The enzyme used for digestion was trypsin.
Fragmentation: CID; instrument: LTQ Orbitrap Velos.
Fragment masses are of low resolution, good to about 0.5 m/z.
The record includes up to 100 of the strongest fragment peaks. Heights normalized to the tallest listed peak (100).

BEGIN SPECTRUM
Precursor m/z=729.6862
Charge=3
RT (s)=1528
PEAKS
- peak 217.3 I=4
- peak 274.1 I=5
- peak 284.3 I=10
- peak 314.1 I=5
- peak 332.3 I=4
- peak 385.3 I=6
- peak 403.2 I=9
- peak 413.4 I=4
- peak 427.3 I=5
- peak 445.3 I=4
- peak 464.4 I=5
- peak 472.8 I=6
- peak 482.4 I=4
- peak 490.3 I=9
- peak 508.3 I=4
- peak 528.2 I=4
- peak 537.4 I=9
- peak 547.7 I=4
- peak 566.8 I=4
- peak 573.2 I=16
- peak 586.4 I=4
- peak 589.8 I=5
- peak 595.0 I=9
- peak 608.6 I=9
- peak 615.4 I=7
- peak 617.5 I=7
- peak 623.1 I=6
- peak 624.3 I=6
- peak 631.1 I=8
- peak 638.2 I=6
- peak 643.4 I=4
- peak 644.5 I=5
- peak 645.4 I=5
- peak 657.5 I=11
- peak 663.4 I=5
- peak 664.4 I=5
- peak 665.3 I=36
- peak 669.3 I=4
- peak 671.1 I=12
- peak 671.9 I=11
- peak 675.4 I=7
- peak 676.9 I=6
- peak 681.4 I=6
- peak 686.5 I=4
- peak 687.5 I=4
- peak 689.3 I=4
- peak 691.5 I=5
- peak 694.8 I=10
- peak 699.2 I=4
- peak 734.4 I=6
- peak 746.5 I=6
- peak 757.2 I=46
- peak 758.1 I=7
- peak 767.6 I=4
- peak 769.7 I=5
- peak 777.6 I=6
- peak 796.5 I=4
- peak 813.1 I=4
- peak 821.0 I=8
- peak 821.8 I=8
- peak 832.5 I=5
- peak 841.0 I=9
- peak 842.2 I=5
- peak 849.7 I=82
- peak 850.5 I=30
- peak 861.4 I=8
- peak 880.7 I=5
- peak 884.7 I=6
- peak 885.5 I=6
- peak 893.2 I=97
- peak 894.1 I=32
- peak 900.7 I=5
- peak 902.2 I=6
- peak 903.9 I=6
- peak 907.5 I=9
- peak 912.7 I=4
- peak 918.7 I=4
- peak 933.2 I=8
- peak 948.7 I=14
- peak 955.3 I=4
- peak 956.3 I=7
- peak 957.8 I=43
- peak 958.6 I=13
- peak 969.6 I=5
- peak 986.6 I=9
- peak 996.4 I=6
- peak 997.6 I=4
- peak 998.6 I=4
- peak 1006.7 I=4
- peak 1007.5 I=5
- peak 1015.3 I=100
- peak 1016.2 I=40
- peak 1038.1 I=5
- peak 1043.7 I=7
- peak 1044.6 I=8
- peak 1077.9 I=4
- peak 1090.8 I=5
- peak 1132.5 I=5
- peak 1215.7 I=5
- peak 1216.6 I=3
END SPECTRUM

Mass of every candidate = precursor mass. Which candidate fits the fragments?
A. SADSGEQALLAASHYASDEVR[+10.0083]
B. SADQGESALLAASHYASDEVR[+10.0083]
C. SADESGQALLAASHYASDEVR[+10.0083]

Final answer: C, SADESGQALLAASHYASDEVR[+10.0083]. Matched b and y ion counts: 21 for A, 20 for B and 23 for C.

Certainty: confident
Fragment assignments: 284.3 = y2, 413.4 = y3, 615.4 = y5, 986.6 = y8, 537.4 = y9 2+, 573.2 = y10 2+, 608.6 = y11 2+, 665.3 = y12 2+, 757.2 = y14 2+, 821.0 = y15 2+, 849.7 = y16 2+, 893.2 = y17 2+, 957.8 = y18 2+, 1015.3 = y19 2+, 274.1 = b3, 403.2 = b4, 490.3 = b5, 675.4 = b7, 1043.7 = b11, 948.7 = y18-H2O 2+